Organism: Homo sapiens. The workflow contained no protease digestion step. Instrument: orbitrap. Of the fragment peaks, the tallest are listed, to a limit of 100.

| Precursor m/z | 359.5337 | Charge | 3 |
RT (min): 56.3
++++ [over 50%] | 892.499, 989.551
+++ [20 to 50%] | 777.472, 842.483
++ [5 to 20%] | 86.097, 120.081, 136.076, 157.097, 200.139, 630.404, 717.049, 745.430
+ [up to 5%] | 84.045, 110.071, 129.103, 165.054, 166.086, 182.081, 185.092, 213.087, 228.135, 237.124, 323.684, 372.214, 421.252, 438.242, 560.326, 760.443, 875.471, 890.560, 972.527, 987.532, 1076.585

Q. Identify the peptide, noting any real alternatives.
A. SPDSLRRVF
Estimated confidence: almost certain

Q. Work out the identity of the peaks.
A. 166.086 (y1) | 421.252 (y3) | 777.472 (y6) | 892.499 (y7) | 989.551 (y8) | 185.092 (b2) | 560.326 (y4-NH3) | 760.443 (y6-NH3) | 875.471 (y7-NH3) | 438.242 (y7-NH3^2+) | 972.527 (y8-NH3) | 157.097 (a2) | 1076.585 (parent) | 213.087 (PD internal) | 86.097 (immonium L/I) | 120.081 (immonium F)

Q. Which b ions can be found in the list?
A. b2.

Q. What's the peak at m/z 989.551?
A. At m/z 989.551 the ion is y8, which denotes the last 8 residues (PDSLRRVF), charge 1+.

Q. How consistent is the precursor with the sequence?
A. The calculated value is m/z 359.5331, and the resulting error is +1.7 ppm.

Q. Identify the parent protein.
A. Serine/arginine-rich splicing factor 8 (SRSF8, Q9BRL6), residues 26 to 34.